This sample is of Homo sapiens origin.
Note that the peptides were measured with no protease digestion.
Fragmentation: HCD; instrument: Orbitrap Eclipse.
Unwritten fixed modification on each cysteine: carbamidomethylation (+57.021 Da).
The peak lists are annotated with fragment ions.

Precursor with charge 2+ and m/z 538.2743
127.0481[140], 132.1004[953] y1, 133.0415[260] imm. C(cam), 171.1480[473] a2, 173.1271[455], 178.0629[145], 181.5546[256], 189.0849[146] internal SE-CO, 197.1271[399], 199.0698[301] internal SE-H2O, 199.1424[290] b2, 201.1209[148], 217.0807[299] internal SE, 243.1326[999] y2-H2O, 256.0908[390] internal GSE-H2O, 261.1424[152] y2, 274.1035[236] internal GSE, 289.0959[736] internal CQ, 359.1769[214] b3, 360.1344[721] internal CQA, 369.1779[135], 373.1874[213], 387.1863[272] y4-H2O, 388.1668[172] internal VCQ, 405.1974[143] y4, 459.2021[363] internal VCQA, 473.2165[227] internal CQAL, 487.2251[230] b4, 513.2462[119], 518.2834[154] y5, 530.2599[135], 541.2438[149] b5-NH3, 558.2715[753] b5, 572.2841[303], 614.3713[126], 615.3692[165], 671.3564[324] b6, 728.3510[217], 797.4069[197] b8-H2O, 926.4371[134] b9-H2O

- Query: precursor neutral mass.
  Take the m/z, subtract 1.00728, multiply what remains by 2, and you get 1074.534 Da.

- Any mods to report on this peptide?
  No.

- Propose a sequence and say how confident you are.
  VVCQALGSEI
ID confidence: secure, 99%